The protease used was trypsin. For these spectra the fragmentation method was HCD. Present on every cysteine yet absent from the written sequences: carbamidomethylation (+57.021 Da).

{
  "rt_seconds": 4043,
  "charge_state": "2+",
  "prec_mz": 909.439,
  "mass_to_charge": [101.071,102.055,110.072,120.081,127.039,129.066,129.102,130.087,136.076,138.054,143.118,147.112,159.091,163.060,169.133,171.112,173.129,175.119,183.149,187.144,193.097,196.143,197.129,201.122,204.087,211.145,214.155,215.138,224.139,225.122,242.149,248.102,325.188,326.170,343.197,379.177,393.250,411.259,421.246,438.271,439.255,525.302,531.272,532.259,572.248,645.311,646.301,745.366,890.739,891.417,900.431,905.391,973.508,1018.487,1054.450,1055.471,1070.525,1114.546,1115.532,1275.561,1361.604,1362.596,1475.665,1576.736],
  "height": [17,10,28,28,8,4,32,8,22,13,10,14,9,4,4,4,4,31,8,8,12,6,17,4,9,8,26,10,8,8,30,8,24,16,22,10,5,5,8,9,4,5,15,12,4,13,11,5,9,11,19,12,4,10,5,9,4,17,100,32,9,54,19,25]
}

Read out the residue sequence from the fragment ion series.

The uncharged mass of the precursor at m/z 909.439 (2+) is 1816.863 Da.

The y ladder begins at 19.018 (water plus a proton) and is read from the C-terminus:
y1 175.119: +156.101 = R
y? 531.272: +356.153 = unidentified residues
y? 646.301: +115.029 = possibly D
y? 745.366: +99.065 = V
y? 905.391: +160.025 = C(+57.02)
y? 1018.487: +113.096 = L/I
y? 1115.532: +97.045 = P
y? 1275.561: +160.029 = C(+57.02)
y? 1362.596: +87.035 = S
y? 1475.665: +113.069 = L/I
From the final y ion to the whole peptide (MH+): 342.21 = unidentified residues

From the N-terminus, the b series, with one proton (1.007) as its origin:
b2 242.149: +241.142 = maybe L/I + Q; order not shown
b3 343.197: +101.048 = T

What the steps support is [241.142 Da]TLSCPLCV[115.029 Da][356.153 Da]R; they leave the rest open. Mass does not tell L from I, so L stands for either.

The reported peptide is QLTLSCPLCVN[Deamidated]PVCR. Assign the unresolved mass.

- QL: calculated 241.143, observed 241.142
- N[Deamidated]: calculated 115.027, observed 115.029
- PVC[Carbamidomethyl]: calculated 356.152, observed 356.153
Whole peptide: calculated 1816.863 Da, measured 1816.863.

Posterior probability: 99%
Fragment ions:
- a1, 101.071
- internal PV-CO, 169.133
- internal LS-CO, 173.129
- y1, 175.119
- internal PL-CO, 183.149
- internal LT-CO, 187.144
- internal PV, 197.129
- internal LS, 201.122
- internal PL, 211.145
- a2, 214.155
- internal LT, 215.138
- b2-H2O, 224.139
- b2-NH3, 225.122
- b2, 242.149
- b3-H2O, 325.188
- b3-NH3, 326.170
- b3, 343.197
- b4-H2O, 438.271
- b4-NH3, 439.255
- b5-H2O, 525.302
- y4, 531.272
- y5, 646.301
- y6, 745.366
- precursor-H2O++, 900.431
- y7, 905.391
- y8, 1018.487
- y9, 1115.532
- y10, 1275.561
- y11, 1362.596
- y12, 1475.665
- y13, 1576.736